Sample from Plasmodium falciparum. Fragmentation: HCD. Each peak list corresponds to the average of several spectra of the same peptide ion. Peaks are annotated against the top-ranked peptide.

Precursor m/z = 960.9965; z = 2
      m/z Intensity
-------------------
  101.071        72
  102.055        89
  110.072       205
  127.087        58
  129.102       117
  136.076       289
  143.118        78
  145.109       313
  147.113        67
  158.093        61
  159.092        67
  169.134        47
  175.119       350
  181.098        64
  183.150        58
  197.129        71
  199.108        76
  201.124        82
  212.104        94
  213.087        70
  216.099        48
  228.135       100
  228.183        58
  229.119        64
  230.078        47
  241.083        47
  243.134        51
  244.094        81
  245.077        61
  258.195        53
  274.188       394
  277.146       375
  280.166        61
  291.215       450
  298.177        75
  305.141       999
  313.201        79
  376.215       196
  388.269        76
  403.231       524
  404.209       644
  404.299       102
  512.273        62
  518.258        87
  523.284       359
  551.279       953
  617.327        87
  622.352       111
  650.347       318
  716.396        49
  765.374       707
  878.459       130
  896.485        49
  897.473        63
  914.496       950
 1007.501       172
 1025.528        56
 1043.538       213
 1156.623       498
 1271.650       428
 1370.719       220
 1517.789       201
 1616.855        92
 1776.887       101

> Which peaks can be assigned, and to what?
175.119 = y1; 274.188 = y2; 403.231 = y3; 518.258 = y4; 617.327 = y5; 716.396 = y6; 914.496 = y8; 1043.538 = y9; 1156.623 = y10; 1271.650 = y11; 1370.719 = y12; 1517.789 = y13; 1616.855 = y14; 305.141 = b1; 404.209 = b2; 551.279 = b3; 650.347 = b4; 765.374 = b5; 878.459 = b6; 1007.501 = b7; 158.093 = y1-NH3; 896.485 = y8-H2O; 897.473 = y8-NH3; 1025.528 = y9-H2O; 277.146 = a1; 376.215 = a2; 523.284 = a3; 622.352 = a4; 181.098 = int(PT-H2O); 199.108 = int(PT); 201.124 = int(TV); 229.119 = int(DL); 243.134 = int(LE); 245.077 = int(DE); 280.166 = int(PTV-H2O); 298.177 = int(PTV); 512.273 = int(PTVVD); 102.055 = Imm-E; 145.109 = whole tag

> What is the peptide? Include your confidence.
1. [iTRAQ4plex]-C[Carbamidomethyl]VFVDLEPTVVDEVR - 99%

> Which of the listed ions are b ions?
b1, b2, b3, b4, b5, b6 and b7.

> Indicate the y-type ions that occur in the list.
y1, y2, y3, y4, y5, y6, y8, y9, y10, y11, y12, y13 and y14.

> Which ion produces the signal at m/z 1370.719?
Ion: y12. m/z: 1370.719. Corresponds to the last 12 residues (VDLEPTVVDEVR), charge 1+.